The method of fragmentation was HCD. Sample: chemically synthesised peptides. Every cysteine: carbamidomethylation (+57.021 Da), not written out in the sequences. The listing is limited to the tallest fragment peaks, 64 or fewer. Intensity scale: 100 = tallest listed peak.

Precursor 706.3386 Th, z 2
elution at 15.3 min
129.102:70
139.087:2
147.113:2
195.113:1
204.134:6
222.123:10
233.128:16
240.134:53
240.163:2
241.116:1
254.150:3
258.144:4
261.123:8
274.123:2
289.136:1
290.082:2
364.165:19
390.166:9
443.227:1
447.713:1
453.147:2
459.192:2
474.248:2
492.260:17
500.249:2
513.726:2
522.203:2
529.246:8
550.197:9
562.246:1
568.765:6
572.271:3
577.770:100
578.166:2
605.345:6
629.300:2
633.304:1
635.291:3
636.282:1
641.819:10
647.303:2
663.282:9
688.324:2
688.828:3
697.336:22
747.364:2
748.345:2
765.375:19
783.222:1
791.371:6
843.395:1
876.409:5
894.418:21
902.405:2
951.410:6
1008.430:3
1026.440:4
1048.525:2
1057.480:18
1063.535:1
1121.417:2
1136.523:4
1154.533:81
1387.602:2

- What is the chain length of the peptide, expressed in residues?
  11 residues in total.

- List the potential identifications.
    EKPYECIKCGK (confidence 0.99)

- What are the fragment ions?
  y1-H2O+ 129.102 | y1+ 147.113 | y2+ 204.134 | int PY-CO 233.128 | b2-H2O+ 240.134 | b2-NH3+ 241.116 | b2+ 258.144 | int PY 261.123 | int CI 274.123 | int EC 290.082 | y3+ 364.165 | int PYE 390.166 | y7++ 447.713 | int YEC 453.147 | y4-H2O+ 474.248 | y4+ 492.260 | b4-H2O+ 500.249 | y8++ 529.246 | int PYEC 550.197 | int CIKC 562.246 | y9-H2O++ 568.765 | y9++ 577.770 | y5+ 605.345 | y10-NH3++ 633.304 | y10++ 641.819 | b5+ 647.303 | int PYECI 663.282 | precursor-H2O++ 697.336 | y6-NH3+ 748.345 | y6+ 765.375 | int PYECIK 791.371 | y7-H2O+ 876.409 | y7+ 894.418 | b7-H2O+ 902.405 | y8+ 1057.480 | y9-H2O+ 1136.523 | y9+ 1154.533

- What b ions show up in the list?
  b2 and b5.

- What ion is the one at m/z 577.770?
  The m/z 577.770 peak is y9++, meaning the last 9 residues (PYECIKCGK), charge 2+.